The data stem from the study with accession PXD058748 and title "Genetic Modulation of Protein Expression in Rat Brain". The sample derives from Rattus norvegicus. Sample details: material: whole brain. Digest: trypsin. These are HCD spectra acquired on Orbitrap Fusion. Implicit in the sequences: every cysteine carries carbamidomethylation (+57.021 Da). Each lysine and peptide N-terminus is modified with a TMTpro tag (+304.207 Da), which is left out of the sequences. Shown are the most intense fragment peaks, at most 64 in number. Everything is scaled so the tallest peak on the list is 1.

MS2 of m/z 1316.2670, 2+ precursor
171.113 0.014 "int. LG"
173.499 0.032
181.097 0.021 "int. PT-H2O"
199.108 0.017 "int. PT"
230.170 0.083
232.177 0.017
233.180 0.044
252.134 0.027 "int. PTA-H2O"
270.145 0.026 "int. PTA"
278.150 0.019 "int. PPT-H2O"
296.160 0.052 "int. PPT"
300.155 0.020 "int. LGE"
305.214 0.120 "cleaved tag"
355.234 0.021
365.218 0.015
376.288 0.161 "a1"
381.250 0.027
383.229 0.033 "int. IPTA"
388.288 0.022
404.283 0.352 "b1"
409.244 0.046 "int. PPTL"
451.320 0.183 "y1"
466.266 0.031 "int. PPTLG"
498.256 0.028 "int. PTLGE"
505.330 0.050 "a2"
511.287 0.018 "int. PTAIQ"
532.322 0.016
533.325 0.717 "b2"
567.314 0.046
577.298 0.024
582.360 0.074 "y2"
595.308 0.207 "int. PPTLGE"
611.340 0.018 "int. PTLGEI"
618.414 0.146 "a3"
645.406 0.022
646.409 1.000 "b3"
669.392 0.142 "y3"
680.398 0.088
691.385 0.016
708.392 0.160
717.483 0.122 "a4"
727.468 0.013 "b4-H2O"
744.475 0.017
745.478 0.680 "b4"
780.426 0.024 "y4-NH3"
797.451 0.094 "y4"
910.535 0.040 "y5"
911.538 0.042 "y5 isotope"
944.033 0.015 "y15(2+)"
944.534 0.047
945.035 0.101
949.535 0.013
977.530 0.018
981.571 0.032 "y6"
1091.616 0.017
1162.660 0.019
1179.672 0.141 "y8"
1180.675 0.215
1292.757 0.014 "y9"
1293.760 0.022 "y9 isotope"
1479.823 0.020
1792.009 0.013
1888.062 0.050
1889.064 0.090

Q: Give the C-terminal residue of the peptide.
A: K, lysine.

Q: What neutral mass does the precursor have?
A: Neutral mass: 2630.519 Da; formula: (m/z − 1.00728) × 2.

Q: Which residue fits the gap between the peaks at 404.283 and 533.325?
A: The spacing comes out at 129.042. That corresponds to glutamate (E), residue mass 129.043.

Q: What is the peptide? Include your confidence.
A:
- VELVPPTLGEIPTAIQSMK (99%)

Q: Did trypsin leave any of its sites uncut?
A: No missed sites.

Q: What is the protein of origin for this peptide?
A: ATP synthase F(0) complex subunit g, mitochondrial (Atp5mg, Q6PDU7), residues 36 to 54.

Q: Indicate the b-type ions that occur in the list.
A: b1, b2, b3 and b4.